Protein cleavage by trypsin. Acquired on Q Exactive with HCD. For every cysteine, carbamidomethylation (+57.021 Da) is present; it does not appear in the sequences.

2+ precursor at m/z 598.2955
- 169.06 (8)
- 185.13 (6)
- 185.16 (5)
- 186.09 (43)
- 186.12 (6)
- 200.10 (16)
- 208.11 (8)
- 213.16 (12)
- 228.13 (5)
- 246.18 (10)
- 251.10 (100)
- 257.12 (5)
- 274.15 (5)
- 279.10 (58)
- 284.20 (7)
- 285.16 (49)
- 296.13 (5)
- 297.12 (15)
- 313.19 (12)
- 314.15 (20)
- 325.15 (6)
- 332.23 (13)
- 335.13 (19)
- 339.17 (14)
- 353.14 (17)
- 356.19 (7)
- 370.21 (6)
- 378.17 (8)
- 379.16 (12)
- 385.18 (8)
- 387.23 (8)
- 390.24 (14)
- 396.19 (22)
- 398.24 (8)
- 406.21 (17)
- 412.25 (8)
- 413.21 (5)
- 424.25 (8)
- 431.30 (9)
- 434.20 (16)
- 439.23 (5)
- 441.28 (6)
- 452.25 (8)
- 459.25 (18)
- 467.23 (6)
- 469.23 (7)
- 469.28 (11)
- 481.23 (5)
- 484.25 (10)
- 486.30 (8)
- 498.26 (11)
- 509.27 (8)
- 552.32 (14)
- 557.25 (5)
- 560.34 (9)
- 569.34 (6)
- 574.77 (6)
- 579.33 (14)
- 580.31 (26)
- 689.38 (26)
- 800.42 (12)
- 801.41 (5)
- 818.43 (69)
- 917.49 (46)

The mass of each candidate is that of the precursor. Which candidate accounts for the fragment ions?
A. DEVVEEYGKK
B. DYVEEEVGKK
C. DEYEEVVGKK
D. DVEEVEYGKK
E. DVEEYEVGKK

Answer: B (DYVEEEVGKK).

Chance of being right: 0.99
Peak annotations:
251.10	a2+
279.10	b2+
332.23	y3+
378.17	b3+
431.30	y4+
459.25	y8++
560.34	y5+
689.38	y6+
800.42	y7-H2O+
818.43	y7+
917.49	y8+